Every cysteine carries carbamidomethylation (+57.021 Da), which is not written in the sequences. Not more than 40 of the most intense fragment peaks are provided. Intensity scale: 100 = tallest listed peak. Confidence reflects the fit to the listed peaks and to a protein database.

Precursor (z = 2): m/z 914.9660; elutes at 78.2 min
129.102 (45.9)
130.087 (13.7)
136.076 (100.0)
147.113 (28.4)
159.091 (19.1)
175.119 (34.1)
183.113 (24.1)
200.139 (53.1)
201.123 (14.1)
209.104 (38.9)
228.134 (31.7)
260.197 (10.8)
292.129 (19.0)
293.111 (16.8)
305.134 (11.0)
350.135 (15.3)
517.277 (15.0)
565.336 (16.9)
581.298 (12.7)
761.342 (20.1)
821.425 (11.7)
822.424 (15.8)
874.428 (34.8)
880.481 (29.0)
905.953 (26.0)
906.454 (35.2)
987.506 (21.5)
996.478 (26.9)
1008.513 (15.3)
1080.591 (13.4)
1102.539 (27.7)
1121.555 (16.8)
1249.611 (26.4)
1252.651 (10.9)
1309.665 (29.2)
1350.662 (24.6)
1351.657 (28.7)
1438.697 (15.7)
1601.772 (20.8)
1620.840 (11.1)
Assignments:
y_1-H2O: 129.102
b_2: 209.104
prec-NH3++: 906.454
y_1: 147.113
W immonium: 159.091
y_8: 1008.513
y_1-NH3: 130.087
y_5: 581.298
b_8: 821.425
y_14: 1620.840
b_3-H2O: 305.134
Call: HANGTLNLWQLTFADK (confidence 0.90)
Mods: none | Elemental formula: C83H125N23O24 | Monoisotopic mass: 1827.9268 Da | Error: -5.1 ppm | Order not fixed by the main ion series: H1-A2, N3-L8, W9-L11, T12-D15
Probably co-isolated: QVYEGGDSISEVSAFIK (2+), giving b_2 228.134, y_2 260.197, y_5 565.336, y_8 880.481, y_10 1080.591, y_13 1309.665, y_15 1601.772

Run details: The specimen is from Nasonia vitripennis. Enzyme used for proteolysis: trypsin. The measurements were made on Q Exactive HF.